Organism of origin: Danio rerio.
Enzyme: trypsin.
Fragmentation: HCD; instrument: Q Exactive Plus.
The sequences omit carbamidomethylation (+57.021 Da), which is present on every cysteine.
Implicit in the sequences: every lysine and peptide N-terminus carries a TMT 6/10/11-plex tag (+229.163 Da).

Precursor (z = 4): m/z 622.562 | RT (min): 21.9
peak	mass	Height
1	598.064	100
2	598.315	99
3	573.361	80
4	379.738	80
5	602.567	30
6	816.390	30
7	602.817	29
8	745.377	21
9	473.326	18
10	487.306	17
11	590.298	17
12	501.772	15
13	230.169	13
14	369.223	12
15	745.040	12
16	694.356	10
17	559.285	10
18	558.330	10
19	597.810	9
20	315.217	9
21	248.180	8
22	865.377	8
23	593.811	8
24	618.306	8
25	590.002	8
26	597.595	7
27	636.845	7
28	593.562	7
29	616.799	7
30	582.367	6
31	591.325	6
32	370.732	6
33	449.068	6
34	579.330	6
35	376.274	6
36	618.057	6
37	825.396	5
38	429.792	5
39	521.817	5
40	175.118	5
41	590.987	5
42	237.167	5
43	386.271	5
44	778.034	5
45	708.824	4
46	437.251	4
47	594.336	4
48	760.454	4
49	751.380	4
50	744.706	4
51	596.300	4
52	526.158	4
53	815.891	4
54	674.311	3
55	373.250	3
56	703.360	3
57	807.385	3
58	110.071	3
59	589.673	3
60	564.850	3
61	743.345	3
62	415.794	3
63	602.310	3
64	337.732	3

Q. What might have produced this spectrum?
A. SKALDS(ph)DDDEDERPK (99%)

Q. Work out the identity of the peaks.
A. 230.169 [cleaved tag], 237.167 [y2²⁺], 315.217 [y3²⁺], 337.732 [b2²⁺], 370.732 [y4-H2O²⁺], 373.250 [b3²⁺], 376.274 [y1], 379.738 [y4²⁺], 429.792 [b4²⁺], 437.251 [y5²⁺], 473.326 [y2], 487.306 [b5²⁺], 501.772 [y6²⁺], 521.817 [b6-H3PO4²⁺], 559.285 [y7²⁺], 579.330 [b7-H3PO4²⁺], 598.064 [precursor-H3PO4⁴⁺], 598.315 [precursor-H3PO4⁴⁺ iso1], 616.799 [y8²⁺], 618.057 [precursor-H2O⁴⁺], 618.306 [precursor-NH3⁴⁺], 636.845 [b8-H3PO4²⁺], 674.311 [y9²⁺], 694.356 [b9-H3PO4²⁺], 708.824 [y10-H3PO4²⁺], 743.345 [b9²⁺], 816.390 [b11-H3PO4²⁺], 865.377 [b11²⁺]

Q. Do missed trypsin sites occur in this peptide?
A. 1 (after K2).

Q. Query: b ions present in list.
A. b2, b3, b4, b5, b9 and b11.

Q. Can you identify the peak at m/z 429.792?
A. That's b4²⁺ at m/z 429.792, in other words the first 4 residues (SKAL), charge 2+.